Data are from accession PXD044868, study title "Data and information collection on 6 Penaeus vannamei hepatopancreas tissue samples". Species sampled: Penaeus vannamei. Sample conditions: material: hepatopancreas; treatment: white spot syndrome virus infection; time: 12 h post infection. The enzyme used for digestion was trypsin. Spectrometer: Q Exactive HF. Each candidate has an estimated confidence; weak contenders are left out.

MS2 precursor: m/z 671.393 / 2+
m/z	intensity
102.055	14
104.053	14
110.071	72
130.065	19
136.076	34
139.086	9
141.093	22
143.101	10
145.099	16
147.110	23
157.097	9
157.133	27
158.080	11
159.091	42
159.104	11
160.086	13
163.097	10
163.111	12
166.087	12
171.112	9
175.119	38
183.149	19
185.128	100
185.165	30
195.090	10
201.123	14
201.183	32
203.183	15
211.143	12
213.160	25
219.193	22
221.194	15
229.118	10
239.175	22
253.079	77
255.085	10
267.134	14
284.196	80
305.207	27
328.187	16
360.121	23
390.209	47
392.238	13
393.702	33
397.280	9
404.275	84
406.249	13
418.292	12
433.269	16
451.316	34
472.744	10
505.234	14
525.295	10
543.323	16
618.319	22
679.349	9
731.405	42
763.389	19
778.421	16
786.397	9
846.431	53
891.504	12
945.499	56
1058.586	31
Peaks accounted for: 157.133 is a2, 175.119 is y1, 185.128 is b2, 284.196 is b3, 328.187 is int(IVD), 390.209 is y3, 397.280 is b4, 505.234 is y4, 618.319 is y5, 731.405 is y6, 846.431 is y7, 945.499 is y8, 1058.586 is y9
Putative peptide: LAVIVDIIDTNR (very strong)
PTMs: none
Monoisotopic mass: 1340.7664 Da
Share of listed intensity explained: 34%
Residues the ladder does not order: L1-A2, T10-N11